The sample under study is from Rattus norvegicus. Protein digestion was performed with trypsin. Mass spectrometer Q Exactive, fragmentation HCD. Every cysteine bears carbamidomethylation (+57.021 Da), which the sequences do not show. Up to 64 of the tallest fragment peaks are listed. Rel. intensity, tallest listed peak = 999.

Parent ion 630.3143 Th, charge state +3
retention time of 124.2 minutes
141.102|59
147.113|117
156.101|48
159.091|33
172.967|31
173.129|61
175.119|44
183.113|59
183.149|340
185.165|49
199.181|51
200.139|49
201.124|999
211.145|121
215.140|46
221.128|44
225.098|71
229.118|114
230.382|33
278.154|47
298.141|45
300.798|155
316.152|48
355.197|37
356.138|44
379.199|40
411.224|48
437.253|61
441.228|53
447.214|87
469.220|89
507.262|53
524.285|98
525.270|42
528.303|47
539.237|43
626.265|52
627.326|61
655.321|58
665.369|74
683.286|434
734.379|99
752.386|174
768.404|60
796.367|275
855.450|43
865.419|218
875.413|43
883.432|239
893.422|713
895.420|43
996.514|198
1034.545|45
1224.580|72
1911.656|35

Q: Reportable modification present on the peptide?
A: Modifications to report: none.

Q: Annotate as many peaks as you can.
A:
| m/z | ion |
|---|---|
| 147.113 | y1 +K |
| 278.154 | y2 +M |
| 379.199 | y3 +T |
| 539.237 | y4 +C |
| 626.265 | y5 +S |
| 683.286 | y6 +G |
| 796.367 | y7 +L |
| 893.422 | y8 +P |
| 447.214 | y8²⁺ |
| 1224.580 | y11 +SMI |
| 525.270 | y14³⁺ +LVH |
| 229.118 | b2 +DI |
| 316.152 | b3 +S |
| 528.303 | b5 +LV |
| 665.369 | b6 +H |
| 752.386 | b7 +S |
| 883.432 | b8 +M |
| 996.514 | b9 +I |
| 875.413 | y8-H2O |
| 298.141 | b3-H2O |
| 411.224 | b4-H2O |
| 734.379 | b7-H2O |
| 865.419 | b8-H2O |
| 201.124 | a2 |
| 183.149 | IP-CO internal |
| 211.145 | IP internal |
| 225.098 | HS internal |
| 355.197 | PLGS internal |
| 356.138 | HSM internal |
| 437.253 | SLVH internal |
| 469.220 | HSMI internal |

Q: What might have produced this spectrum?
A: DISLVHSMIPLGSCTMK (99%)